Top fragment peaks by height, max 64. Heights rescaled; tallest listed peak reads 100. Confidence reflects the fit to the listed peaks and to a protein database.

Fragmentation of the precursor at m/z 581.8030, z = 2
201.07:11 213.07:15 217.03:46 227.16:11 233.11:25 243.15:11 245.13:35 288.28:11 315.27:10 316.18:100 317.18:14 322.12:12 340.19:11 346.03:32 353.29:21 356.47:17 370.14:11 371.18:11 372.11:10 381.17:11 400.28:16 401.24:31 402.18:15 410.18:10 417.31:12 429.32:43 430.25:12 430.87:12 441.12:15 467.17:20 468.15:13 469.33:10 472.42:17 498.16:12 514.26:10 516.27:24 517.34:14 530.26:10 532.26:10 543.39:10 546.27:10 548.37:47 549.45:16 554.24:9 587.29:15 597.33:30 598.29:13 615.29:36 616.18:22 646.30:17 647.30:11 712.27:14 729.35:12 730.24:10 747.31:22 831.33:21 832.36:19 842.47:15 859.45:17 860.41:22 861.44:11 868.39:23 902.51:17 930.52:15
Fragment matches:
| m/z | ion |
|---|---|
| 217.03 | b2 |
| 233.11 | y2 |
| 346.03 | b3 |
| 441.12 | b4-H2O |
| 498.16 | b5-H2O |
| 516.27 | b5 |
| 530.26 | y5-H2O |
| 548.37 | y5 |
| 549.45 | y5 13C |
| 597.33 | b6-H2O |
| 598.29 | b6-H2O 13C |
| 615.29 | b6 |
| 712.27 | b7 |
| 859.45 | b8 |
| 930.52 | b9 |
Proposed peptides:
  TDELGVPFAIT, 99%
PTMs: none | Molecular formula: C53H83N11O18 | Calculated mass: 1161.5918 Da | Precursor error: -0.3 ppm | Matched intensity: 30% | Bond coverage: 7 of 10 | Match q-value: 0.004 | Measured neutral mass: 1161.591 Da | Peptide ends: one end was not made by the enzyme | Order not shown by the fragments: T1-D2, L4-G5, I10-T11

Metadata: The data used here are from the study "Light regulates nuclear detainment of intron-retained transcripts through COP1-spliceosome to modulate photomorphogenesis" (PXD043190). Sample from Arabidopsis thaliana. The sample: genotype: DCS5 overexpression (YFP tag); treatment: immunoprecipitation bait DCS5 (YFP tag). Proteins were proteolysed with trypsin. Spectra were acquired by HCD fragmentation; the instrument was Orbitrap Fusion. Fragment tolerance: 0.5 m/z.